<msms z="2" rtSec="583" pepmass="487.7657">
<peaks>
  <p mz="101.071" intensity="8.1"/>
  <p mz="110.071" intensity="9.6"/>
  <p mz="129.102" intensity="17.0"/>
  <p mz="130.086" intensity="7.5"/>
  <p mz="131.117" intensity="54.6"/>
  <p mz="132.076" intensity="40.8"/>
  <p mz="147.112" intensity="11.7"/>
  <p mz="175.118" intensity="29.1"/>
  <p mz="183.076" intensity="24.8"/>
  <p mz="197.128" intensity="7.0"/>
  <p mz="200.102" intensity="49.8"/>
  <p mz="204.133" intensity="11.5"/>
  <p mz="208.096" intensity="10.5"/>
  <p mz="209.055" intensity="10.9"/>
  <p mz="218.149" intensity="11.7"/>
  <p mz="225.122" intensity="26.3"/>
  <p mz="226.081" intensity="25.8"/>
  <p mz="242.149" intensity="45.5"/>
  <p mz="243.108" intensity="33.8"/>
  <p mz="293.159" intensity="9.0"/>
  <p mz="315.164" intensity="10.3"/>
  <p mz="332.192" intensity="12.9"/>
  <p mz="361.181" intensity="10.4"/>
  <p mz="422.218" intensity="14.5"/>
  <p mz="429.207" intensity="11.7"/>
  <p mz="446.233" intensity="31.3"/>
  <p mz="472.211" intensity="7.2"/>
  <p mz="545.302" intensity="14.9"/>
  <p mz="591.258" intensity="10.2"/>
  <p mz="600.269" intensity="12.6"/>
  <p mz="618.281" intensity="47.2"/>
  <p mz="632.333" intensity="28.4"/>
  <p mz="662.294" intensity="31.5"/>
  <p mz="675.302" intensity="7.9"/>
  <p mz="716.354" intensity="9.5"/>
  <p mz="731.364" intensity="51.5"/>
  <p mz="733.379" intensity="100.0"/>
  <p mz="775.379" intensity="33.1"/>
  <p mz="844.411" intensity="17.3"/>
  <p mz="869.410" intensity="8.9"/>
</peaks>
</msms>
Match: LQTSVNQGK
Certainty: secure
Formula: C40H71N13O15; Calculated monoisotopic mass: 973.5193 Da; Error: -2.5 ppm; Share of listed intensity explained: 41%; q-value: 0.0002; Protein: alanine transaminase (LOC116300404, A0A6P8ICA3); Location: 189-197; Measured neutral mass: 973.517 Da
Annotated peaks:
101.071	Q immonium
129.102	y1-H2O
130.086	y1-NH3
147.112	y1
204.133	y2
225.122	b2-NH3
242.149	b2
315.164	y3-NH3
332.192	y3
422.218	y8-H2O 2+
429.207	y4-NH3
446.233	y4
545.302	y5
632.333	y6
716.354	y7-NH3
733.379	y7
844.411	y8-NH3

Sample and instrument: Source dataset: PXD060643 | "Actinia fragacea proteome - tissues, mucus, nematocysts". The biological material was derived from Actinia fragacea. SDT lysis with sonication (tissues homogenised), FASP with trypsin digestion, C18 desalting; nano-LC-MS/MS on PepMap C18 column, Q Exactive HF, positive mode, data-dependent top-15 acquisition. Sample details: extract: SDT buffer protein extract, trypsin digest. Protein digestion was performed with trypsin. The instrument was Q Exactive HF, and the fragmentation method was HCD.